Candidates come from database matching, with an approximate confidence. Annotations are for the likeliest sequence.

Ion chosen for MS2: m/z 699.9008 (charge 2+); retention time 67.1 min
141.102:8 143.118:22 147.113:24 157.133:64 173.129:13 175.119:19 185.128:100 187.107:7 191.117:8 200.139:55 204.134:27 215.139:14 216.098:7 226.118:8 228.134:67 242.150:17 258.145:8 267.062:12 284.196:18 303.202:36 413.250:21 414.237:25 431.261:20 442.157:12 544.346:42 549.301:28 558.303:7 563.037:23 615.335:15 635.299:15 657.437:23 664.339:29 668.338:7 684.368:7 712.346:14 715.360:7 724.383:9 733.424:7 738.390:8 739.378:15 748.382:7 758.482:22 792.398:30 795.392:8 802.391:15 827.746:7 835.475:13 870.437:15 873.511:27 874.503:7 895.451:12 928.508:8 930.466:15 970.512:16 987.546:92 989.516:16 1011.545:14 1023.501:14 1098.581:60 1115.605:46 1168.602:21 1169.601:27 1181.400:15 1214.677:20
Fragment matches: 157.13 a2; 185.13 b2; 187.11 y2-NH3; 200.14 int. VQ-CO; 204.13 y2; 215.14 int. TL; 228.13 int. VQ; 242.15 int. LQ; 284.20 b3; 303.20 y3; 413.25 y4-H2O; 414.24 y4-NH3; 431.26 y4; 544.35 y5; 549.30 y10-H2O^2; 558.30 y10^2; 657.44 y6; 758.48 y7; 873.51 y8; 970.51 y9-NH3; 987.55 y9; 1098.58 y10-NH3; 1115.61 y10; 1214.68 y11
ID: ALVQNDTLLQVKG
Certainty: confident
Not ruled out: none in contention
Formula: C61H107N17O20
Mass error: -0.6 ppm
Source protein: Histone H1.10 (H1-10, Q92522)
Location: 95-107
Taxon: Homo sapiens
Order not shown by the fragments: A1-L2, K12-G13

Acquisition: The sample derives from Homo sapiens. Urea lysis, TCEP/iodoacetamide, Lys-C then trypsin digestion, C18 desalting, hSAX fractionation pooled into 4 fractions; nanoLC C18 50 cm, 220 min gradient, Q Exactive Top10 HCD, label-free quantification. Conditions of this sample: strain: NB4; material: cells; medium: RPMI-1640; method: label-free nanoLC-MS/MS, Q Exactive, Top10 HCD. The fragmentation method was HCD.